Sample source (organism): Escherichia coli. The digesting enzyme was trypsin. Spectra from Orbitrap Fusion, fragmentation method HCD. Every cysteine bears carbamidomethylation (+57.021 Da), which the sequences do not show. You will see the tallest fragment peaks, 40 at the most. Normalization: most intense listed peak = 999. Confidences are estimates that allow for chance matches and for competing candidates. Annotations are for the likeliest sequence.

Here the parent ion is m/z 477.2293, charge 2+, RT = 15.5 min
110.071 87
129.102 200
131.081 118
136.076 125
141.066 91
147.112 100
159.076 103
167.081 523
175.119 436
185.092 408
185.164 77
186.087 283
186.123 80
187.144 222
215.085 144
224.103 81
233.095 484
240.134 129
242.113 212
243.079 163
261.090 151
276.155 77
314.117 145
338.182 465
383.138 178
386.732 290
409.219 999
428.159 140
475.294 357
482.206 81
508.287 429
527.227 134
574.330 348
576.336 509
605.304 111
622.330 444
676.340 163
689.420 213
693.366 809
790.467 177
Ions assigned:
175.119  y1
338.182  y2
409.219  y3
508.287  y4
622.330  y5
693.366  y6
261.090  b2
605.304  y5-NH3
676.340  y6-NH3
243.079  b2-H2O
314.117  b3-H2O
428.159  b4-H2O
527.227  b5-H2O
233.095  a2
186.087  int AN
136.076  Y immonium
Ranked matches:
1. EMANVAYR: 99%
Modified residues: none; Elemental formula: C40H64N12O13S; Theoretical neutral mass: 952.4437 Da; Precursor error: +0.4 ppm; Cleavages seen: 6 of 7; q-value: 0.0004; Protein match: Adenylosuccinate lyase (purB, P0AB89); Position in protein: 183-190; Neutral mass: 952.444 Da; Order not fixed by the main ion series: E1-M2